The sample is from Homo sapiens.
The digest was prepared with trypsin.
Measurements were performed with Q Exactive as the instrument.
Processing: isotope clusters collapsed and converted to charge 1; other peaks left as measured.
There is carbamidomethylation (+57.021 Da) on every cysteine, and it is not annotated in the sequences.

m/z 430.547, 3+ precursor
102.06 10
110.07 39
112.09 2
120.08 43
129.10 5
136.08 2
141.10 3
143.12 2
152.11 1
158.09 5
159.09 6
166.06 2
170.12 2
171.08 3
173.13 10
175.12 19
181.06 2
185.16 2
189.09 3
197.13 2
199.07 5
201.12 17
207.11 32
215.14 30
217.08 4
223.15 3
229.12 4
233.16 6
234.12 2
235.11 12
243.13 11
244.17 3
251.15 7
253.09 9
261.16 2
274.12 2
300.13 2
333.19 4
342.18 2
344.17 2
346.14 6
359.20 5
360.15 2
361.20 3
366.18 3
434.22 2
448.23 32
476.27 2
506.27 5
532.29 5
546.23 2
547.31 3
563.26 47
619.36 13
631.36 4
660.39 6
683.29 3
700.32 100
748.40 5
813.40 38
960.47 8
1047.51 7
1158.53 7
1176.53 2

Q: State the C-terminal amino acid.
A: Residue: arginine (R).

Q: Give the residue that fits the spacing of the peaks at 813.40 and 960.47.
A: The gap comes to 147.07. The residue that fits is phenylalanine (F), residue mass 147.07.

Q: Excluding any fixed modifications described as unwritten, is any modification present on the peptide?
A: Negative.

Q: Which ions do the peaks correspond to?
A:
175.12  y1
361.20  y2
448.23  y3
563.26  y4
700.32  y5
813.40  y6
960.47  y7
1047.51  y8
1176.53  y9
243.13  b2
158.09  y1-17
344.17  y2-17
546.23  y4-17
683.29  y5-17
1158.53  y9-18
215.14  a2
189.09  int. ES-28
199.07  int. ES-18
207.11  int. SF-28
217.08  int. ES
223.15  int. LH-28
233.16  int. FL-28
235.11  int. SF
251.15  int. LH
253.09  int. HD
261.16  int. FL
274.12  int. SW
366.18  int. LHD
102.06  imm E
110.07  imm H
112.09  imm R-17
120.08  imm F
159.09  imm W

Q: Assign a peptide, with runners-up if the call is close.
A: LESFLHDSWR
Reliability: 99%

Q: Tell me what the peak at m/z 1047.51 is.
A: The ion y8 accounts for m/z 1047.51: the last 8 residues (SFLHDSWR), charge 1+.

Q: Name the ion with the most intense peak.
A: The peak at m/z 700.32 is the ion y5, which here means the last 5 residues (HDSWR), charge 1+.

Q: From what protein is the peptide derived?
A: Ribosomal protein uL30-like (RPL7L1, Q6DKI1), residues 61 to 70.

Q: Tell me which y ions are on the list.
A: y1, y2, y3, y4, y5, y6, y7, y8 and y9.